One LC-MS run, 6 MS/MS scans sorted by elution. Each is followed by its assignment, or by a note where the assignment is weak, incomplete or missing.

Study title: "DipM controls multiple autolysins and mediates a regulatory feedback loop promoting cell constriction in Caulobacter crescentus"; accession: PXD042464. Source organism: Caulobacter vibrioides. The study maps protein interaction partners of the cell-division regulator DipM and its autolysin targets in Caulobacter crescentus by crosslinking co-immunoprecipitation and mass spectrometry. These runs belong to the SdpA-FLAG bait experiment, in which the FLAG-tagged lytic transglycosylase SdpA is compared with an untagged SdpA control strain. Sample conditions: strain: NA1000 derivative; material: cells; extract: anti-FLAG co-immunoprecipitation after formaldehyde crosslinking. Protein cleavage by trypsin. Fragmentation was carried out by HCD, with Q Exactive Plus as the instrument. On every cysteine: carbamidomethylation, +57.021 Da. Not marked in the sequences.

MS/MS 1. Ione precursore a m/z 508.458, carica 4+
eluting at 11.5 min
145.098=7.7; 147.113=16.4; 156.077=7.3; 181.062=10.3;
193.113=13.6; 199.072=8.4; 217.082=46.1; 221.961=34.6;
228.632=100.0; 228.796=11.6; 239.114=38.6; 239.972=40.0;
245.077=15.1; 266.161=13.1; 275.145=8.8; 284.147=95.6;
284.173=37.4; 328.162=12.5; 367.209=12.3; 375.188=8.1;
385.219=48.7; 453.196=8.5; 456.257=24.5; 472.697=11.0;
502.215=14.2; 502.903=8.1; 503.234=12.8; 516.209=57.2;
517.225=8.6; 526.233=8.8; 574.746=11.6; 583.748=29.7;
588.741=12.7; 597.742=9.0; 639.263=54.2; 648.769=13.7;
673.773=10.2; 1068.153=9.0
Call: none found

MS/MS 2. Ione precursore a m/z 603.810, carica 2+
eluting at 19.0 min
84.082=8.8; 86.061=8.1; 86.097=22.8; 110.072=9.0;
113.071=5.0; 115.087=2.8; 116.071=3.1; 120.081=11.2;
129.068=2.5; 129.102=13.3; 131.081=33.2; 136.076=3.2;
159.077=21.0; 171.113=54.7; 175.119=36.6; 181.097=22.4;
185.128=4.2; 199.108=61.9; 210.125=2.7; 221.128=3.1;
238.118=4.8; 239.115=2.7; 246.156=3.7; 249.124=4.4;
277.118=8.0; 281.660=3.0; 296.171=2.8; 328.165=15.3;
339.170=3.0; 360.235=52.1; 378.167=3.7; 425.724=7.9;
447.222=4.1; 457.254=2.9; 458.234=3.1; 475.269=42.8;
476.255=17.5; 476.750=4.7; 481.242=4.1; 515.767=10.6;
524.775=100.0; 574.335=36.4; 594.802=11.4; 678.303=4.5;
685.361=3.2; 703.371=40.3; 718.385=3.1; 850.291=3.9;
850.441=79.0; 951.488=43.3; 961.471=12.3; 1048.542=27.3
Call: unassigned

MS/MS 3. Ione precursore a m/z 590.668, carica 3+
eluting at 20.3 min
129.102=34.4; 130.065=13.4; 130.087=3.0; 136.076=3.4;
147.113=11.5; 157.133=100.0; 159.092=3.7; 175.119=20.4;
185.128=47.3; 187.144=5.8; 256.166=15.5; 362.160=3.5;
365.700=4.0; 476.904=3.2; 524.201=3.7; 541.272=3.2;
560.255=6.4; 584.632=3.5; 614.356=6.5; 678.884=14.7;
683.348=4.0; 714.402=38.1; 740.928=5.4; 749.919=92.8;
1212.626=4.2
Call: not identified

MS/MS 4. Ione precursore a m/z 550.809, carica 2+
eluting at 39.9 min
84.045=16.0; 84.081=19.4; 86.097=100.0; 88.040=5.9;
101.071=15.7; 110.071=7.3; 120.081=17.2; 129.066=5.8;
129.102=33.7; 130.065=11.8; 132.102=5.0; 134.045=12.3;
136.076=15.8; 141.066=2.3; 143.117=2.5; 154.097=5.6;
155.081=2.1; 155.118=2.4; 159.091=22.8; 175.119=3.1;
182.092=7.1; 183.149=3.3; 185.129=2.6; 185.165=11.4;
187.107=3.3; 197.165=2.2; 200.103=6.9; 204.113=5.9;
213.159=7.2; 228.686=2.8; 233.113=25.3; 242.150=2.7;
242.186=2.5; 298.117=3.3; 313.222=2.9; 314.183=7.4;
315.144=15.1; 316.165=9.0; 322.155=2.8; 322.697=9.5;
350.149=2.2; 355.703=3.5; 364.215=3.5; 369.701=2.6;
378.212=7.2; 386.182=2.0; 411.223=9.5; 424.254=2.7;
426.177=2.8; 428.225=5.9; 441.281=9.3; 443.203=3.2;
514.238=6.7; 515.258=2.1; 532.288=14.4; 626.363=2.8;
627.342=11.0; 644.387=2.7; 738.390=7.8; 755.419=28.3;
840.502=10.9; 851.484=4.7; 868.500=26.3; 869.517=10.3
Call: no peptide assigned

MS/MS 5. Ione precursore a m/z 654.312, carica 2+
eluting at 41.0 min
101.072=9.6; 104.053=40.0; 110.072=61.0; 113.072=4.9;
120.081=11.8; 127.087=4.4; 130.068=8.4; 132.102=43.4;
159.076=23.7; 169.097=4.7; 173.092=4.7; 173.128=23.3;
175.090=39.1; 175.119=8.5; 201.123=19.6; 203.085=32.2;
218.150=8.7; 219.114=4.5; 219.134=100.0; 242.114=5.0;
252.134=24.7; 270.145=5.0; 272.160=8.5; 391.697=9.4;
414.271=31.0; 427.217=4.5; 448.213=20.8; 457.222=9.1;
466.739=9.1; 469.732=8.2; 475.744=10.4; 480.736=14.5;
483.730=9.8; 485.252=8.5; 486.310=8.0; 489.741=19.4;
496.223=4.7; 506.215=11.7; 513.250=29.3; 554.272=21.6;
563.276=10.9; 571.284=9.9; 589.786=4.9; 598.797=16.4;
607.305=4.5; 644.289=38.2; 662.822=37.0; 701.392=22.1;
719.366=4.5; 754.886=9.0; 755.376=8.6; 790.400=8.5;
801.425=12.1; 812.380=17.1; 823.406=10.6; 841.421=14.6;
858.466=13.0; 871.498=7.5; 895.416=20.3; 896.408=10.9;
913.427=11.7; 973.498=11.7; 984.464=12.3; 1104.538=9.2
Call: unknown

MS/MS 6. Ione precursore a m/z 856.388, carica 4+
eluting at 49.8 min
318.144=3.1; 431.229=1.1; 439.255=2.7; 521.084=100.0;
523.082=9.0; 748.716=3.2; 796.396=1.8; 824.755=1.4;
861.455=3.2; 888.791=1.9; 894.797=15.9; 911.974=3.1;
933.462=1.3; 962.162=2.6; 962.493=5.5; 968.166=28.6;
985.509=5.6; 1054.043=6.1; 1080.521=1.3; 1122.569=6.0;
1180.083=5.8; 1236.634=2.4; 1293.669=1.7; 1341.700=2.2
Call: not identified